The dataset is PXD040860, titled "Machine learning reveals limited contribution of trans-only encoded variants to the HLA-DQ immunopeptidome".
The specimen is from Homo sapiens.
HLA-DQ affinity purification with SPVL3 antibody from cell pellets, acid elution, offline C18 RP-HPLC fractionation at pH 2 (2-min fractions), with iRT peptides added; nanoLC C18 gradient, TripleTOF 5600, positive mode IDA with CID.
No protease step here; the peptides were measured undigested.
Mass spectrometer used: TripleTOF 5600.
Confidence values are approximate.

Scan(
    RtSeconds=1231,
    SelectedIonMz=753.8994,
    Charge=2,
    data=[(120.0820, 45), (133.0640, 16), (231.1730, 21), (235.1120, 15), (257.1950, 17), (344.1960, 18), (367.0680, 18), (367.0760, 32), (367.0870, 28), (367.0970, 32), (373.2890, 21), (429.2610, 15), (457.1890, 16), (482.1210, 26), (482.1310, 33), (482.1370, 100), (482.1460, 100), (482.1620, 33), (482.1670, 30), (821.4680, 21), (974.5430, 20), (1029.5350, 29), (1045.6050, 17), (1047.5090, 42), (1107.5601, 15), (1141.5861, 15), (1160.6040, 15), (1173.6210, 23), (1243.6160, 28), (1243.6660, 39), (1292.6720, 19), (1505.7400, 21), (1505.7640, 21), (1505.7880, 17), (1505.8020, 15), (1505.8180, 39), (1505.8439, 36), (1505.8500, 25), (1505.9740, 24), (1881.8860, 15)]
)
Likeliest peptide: ITFAEKVANAESLN (0.90)
Calculated mass: 1505.7726 Da | Precursor error: +7.7 ppm | Explained intensity: 15% | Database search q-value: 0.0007 | Source protein: Transferrin receptor protein 1 (TFRC, P02786) | Residues: 262-275 | Organism: Homo sapiens
Assignments:
| m/z | ion |
|---|---|
| 120.0820 | immonium F |
| 133.0640 | y1 |
| 344.1960 | b3-H2O |
| 974.5430 | b9 |
| 1045.6050 | b10 |
| 1243.6160 | b12-H2O |
| 1292.6720 | y12 |